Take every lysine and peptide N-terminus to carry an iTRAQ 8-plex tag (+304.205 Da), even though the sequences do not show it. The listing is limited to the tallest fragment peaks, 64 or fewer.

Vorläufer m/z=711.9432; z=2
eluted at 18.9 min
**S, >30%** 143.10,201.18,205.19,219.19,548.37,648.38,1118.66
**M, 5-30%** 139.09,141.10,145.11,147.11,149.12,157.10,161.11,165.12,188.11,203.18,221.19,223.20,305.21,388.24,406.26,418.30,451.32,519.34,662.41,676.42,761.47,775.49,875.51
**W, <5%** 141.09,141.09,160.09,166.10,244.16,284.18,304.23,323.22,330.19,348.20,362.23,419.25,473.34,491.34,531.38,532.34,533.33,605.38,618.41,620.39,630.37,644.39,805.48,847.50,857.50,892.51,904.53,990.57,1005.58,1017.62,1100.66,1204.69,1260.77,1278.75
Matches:
1. TLEINPK (confidence 0.98)
PTMs: only the fixed ones
Matched intensity: 29%
Cleavages seen: 6 of 6
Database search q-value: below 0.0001
Observed mass: 1421.872 Da
Assigned peaks: cleaved tag (305.21) | b1 (406.26) | y1 (451.32) | a2 (491.34) | b2 (519.34) | y2 (548.37) | a3 (620.39) | b3-H2O (630.37) | b3 (648.38) | y3 (662.41) | b4 (761.47) | y4 (775.49) | b5-H2O (857.50) | b5 (875.51) | y5 (904.53) | y6 (1017.62)

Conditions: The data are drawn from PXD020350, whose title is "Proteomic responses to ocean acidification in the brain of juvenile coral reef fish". The sample was prepared from Acanthochromis polyacanthus. Sample conditions: material: whole brain; time: juvenile, 5 weeks old; extract: protein, tryptic peptides, SCX fractionated; mixed channels: control and elevated CO2 (short-term, long-term, inter-generational) for sensitive and tolerant parental phenotypes. Proteolysis: trypsin. MS instrument: Q Exactive HF.